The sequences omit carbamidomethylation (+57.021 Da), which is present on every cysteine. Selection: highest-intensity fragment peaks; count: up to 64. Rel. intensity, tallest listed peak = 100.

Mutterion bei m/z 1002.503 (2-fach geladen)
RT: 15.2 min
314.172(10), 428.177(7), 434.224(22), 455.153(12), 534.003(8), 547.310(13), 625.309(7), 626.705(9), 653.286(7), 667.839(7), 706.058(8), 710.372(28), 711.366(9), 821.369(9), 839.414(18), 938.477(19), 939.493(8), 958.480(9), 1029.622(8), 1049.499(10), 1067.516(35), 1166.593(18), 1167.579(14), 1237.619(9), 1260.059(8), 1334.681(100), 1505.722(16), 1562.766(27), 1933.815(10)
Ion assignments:
- b3, 314.172
- y4, 434.224
- y5, 547.310
- b7-NH3, 653.286
- y12²⁺, 667.839
- y6, 710.372
- b9-NH3, 821.369
- y7, 839.414
- y8, 938.477
- b11-NH3, 1049.499
- y9, 1067.516
- y10, 1166.593
- y11, 1237.619
- y12, 1334.681
- y14, 1505.722
- y15, 1562.766
Plausible peptides:
#1 VVDQGGNPAVEVEYLGETK (prob. 99%)
Elemental formula: C87H138N22O32; Theoretical neutral mass: 2002.9848 Da; Bond coverage: 12 of 18; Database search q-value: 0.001; Precursor neutral mass: 2002.991 Da; Order taken from the database: V1-D3, G6-N7, G16-K19

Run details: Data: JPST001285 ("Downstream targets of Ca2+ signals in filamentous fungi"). Sample details: organism: Aspergillus nidulans. Proteolysis: trypsin. Instrument: Q Exactive, HCD.